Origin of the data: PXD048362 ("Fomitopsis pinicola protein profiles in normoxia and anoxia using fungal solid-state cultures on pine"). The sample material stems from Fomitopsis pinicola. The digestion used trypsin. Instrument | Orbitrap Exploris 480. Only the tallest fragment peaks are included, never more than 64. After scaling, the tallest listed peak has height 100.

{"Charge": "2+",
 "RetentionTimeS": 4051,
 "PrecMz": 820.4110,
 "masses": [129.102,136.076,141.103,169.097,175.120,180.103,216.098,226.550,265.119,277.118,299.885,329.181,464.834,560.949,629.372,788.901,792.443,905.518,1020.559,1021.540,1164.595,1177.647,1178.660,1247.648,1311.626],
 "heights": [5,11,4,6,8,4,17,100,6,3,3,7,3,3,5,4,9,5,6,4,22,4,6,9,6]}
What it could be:
* TNLM(+15.99)GSDLYNNLIR (confidence 0.99)
Calculated mass: 1638.8036 Da
Precursor mass error: +2.4 ppm
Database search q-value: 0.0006
Observed mass: 1638.807 Da
Fragment annotation: 136.076 -> immonium Y, 175.120 -> y1, 216.098 -> b2, 329.181 -> b3, 629.372 -> y5, 792.443 -> y6, 905.518 -> y7, 1020.559 -> y8, 1164.595 -> y10, 1311.626 -> y11